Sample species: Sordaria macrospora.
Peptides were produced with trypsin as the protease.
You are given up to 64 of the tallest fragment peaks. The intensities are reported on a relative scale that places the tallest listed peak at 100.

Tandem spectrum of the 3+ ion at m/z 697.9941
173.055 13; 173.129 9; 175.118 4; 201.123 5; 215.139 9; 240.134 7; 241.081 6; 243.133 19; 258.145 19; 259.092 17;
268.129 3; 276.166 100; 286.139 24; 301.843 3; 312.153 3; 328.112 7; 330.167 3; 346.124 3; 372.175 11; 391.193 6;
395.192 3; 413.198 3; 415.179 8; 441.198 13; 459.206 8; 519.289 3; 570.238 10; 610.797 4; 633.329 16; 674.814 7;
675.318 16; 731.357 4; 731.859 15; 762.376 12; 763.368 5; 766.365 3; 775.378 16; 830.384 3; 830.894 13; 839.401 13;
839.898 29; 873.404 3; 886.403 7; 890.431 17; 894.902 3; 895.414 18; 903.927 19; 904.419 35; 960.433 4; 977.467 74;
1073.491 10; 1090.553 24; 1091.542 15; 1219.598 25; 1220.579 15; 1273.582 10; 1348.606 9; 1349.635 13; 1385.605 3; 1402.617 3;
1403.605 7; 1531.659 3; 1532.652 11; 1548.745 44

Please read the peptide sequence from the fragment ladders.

Precursor (3+) at m/z 697.9941: neutral mass 2090.960 Da.

With water plus a proton (19.018) as the starting point, the y ladder from the C-terminus reads:
y1 175.118: +156.100 = R
y2 276.166: +101.048 = T
y3 391.193: +115.027 = D
y4 519.289: +128.096 = K
y5 633.329: +114.040 = N
y6 762.376: +129.047 = E
y7 890.431: +128.055 = Q
y8 977.467: +87.036 = S
y9 1090.553: +113.086 = L/I
y10 1219.598: +129.045 = E
y 1548.745: +329.147 = an unresolved gap
Going from the last y ion to the whole peptide (MH+): 543.22 = an unresolved gap

b series, N-terminal end first, starting from the mass of a proton (1.007):
b2 173.055: +172.048 = a mass that would fit D + G
b3 286.139: +113.084 = L/I
b4 415.179: +129.040 = E

b 415.179 plus y 1548.745 differs from the neutral mass plus two protons by 129.05 = E

Result: <172.048>LEE<329.147>ELSQENKDTR, incomplete where a mass is shown. Mass does not tell L from I, so L stands for either.

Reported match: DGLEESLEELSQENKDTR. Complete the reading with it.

172.048 Da is DG, whose residues add up to 172.048.
329.147 Da is SLE, whose residues add up to 329.159.
Whole peptide: calculated 2090.960 Da, measured 2090.960.

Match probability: 0.99
Peak identities: 276.17 y2, 977.47 y8, 1548.75 y13, 1219.60 y10, 286.14 b3, 1090.55 y9, 903.93 y15(2+), 258.15 a3, 243.13 int. LE, 895.41 y15-NH3(2+), 890.43 y7, 259.09 int. EE, 633.33 y5, 173.06 b2, 839.40 y14(2+), 830.89 y14-NH3(2+), 762.38 y6, 372.18 int. LEE, 215.14 int. LE-CO, 173.13 int. SL-CO, 459.21 int. LEES, 415.18 b4, 674.81 y11(2+), 328.11 int. EES-H2O, 391.19 y3, 241.08 int. EE-H2O, 201.12 int. SL, 175.12 y1, 960.43 y8-NH3, 731.36 y12(2+), 330.17 int. ESL, 873.40 y7-NH3, 830.38 y14-H2O(2+), 346.12 int. EES, 894.90 y15-H2O(2+), 519.29 y4, 312.15 int. ESL-H2O, 268.13 b3-H2O, 766.37 y13-NH3(2+)